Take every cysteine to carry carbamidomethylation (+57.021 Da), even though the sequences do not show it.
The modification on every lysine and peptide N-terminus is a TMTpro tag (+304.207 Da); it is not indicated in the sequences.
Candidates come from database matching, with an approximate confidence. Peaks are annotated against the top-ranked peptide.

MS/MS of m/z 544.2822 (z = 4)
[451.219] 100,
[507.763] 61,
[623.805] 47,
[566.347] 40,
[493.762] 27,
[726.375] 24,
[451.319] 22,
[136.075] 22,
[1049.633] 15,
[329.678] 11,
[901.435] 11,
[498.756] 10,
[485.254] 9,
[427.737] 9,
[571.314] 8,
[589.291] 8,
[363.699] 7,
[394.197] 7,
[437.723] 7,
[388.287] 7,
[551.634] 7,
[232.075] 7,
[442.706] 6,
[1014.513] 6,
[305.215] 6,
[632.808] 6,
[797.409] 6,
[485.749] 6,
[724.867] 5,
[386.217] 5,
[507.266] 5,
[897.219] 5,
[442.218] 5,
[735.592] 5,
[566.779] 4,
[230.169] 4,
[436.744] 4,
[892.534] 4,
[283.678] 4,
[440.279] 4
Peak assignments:
| m/z | ion |
|---|---|
| 136.075 | Y immonium |
| 232.075 | AC internal |
| 283.678 | y2(2+) |
| 305.215 | whole tag |
| 329.678 | b3(2+) |
| 363.699 | y3(2+) |
| 394.197 | b4(2+) |
| 442.218 | b5-H2O(2+) |
| 442.706 | b5-NH3(2+) |
| 451.219 | b5(2+) |
| 451.319 | y1 |
| 498.756 | b6-H2O(2+) |
| 507.763 | b6(2+) |
| 566.347 | y2 |
| 571.314 | b2 |
| 589.291 | b7(2+) |
| 623.805 | b8-H2O(2+) |
| 632.808 | b8(2+) |
| 724.867 | b10(2+) |
| 726.375 | y3 |
| 797.409 | y4 |
| 901.435 | b5 |
| 1014.513 | b6 |
Suggested sequence: HESENLYSIACDK (confident)
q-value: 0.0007
From protein: Collagen alpha-2(VI) chain (COL6A2, P12110)
Position in protein: 767-779
Precursor neutral mass: 2173.100 Da

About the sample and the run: The origin of the sample is Homo sapiens. Recorded for this sample: run type: fraction series; material: spinal cord tissue; extract: high-pH reversed-phase peptide fraction; fraction: 62. Protease used: trypsin. Fragmentation by HCD; spectra measured on Orbitrap Astral.